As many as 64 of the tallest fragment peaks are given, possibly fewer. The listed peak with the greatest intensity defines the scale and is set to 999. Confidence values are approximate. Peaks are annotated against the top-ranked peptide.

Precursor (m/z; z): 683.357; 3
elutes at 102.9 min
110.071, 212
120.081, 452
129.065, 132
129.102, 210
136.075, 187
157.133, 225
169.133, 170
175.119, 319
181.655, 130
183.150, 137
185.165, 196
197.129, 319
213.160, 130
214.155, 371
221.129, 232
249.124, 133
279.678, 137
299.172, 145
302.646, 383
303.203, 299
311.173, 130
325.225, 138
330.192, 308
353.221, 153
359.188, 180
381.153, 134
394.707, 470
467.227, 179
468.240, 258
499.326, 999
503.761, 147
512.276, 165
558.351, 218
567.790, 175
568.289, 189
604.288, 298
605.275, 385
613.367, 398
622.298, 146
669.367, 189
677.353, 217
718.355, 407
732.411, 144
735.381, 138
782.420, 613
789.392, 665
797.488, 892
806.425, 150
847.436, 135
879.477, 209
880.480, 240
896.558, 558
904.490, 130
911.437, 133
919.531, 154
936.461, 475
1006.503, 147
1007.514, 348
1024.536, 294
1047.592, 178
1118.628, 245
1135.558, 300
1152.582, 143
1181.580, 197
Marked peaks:
175.119,y1+ +R
558.351,y4+ +NLR
279.678,y4++
677.353,y10++
782.420,y12++ +PL
467.227,b4-H2O+
1024.536,precursor++
120.081,imm. F
136.075,imm. Y
Assignment: QNLEPLFEQYIN[Deamidated]NLRR [low]
Measured neutral mass: 2047.049 Da

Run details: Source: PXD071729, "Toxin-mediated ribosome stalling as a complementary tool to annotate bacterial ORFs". Sample origin: Mycobacterium tuberculosis H37Rv. Cleaved with trypsin. The spectra were recorded on Orbitrap Eclipse.